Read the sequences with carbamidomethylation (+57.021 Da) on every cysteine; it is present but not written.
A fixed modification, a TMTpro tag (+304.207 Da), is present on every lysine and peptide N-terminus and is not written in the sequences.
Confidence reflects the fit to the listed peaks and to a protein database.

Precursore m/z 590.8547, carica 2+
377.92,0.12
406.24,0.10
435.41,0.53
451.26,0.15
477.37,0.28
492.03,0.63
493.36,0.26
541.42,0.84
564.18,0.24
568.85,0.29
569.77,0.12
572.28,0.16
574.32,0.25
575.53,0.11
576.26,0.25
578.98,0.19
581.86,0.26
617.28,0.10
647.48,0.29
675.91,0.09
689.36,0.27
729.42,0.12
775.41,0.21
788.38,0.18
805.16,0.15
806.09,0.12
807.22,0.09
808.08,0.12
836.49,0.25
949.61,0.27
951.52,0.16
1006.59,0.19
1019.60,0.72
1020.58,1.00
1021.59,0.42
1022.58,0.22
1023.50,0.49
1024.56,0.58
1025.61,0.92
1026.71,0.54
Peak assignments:
| m/z | ion |
|---|---|
| 406.24 | b1 |
| 493.36 | b2 |
| 572.28 | y5-NH3 |
| 574.32 | b3-H2O |
| 581.86 | precursor-H2O(2+) |
| 689.36 | b4 |
| 775.41 | y7 |
| 836.49 | b5 |
| 949.61 | b6 |
| 1006.59 | b7 |
Top hit: TSVPFLGR
Estimated confidence: 99%
Mods: only the fixed ones
Molecular formula: C48[13C]7H90N12[15N]2O14
Calculated monoisotopic mass: 1179.6936 Da
Error: +1.0 ppm
Intensity explained: 18%
Backbone bonds with an ion: 6 of 7
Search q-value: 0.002
Taxon: Mus musculus

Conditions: The biological material was derived from Mus musculus. Mouse liver proteins digested with trypsin, peptides labelled with TMTpro 16-plex, pooled 1:1 across channels, C18 SPE; Orbitrap Eclipse LC-MS with hrMS2, SPS-MS3 or RTS-MS3 acquisition, with or without FAIMS. Recorded for this sample: material: liver; mixed channels: liver from 8 mouse strains (129S1/SvImJ, A/J, C57BL/6J, CAST/EiJ, NOD/ShiLtJ, NZO/HlLtJ, PWK/PhJ, WSB/EiJ). Protease used: trypsin. Fragmentation was carried out by CID, with Orbitrap Eclipse as the instrument. Expect fragment mass errors of up to 0.5 m/z.